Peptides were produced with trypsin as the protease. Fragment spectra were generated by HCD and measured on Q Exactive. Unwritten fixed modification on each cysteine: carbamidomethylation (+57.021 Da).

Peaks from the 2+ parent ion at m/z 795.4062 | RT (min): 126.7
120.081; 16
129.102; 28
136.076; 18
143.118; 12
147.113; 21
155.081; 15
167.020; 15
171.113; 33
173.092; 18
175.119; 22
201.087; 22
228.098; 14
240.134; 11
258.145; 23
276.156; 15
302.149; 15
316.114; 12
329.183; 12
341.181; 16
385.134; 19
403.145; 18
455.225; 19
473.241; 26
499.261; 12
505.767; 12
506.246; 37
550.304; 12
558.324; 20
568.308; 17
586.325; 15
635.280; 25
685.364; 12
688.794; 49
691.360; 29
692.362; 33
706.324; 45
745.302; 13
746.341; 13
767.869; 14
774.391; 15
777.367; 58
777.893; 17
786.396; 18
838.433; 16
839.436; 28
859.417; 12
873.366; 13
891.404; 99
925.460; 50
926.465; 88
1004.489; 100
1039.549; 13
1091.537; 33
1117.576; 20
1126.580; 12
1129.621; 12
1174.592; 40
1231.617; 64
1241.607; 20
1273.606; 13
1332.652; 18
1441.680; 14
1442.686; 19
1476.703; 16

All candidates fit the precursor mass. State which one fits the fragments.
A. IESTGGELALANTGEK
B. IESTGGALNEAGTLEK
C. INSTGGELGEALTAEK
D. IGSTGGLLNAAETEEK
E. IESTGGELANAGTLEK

It is D, IGSTGGLLNAAETEEK.

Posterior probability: 0.99
Peak assignments:
147.113,y(1) +K
276.156,y(2) +E
506.246,y(4) +TE
635.280,y(5) +E
706.324,y(6) +A
777.367,y(7) +A
891.404,y(8) +N
1004.489,y(9) +L
1117.576,y(10) +L
1174.592,y(11) +G
1231.617,y(12) +G
1332.652,y(13) +T
1476.703,y(15) +GS
171.113,b(2) +IG
258.145,b(3) +S
473.241,b(6) +TGG
586.325,b(7) +L
129.102,y(1)-H2O
240.134,b(3)-H2O
341.181,b(4)-H2O
455.225,b(6)-H2O
568.308,b(7)-H2O
143.118,a(2)
558.324,a(7)
786.396,prec-H2O++
173.092,internal-AE-CO
201.087,internal-AE
329.183,internal-TGGL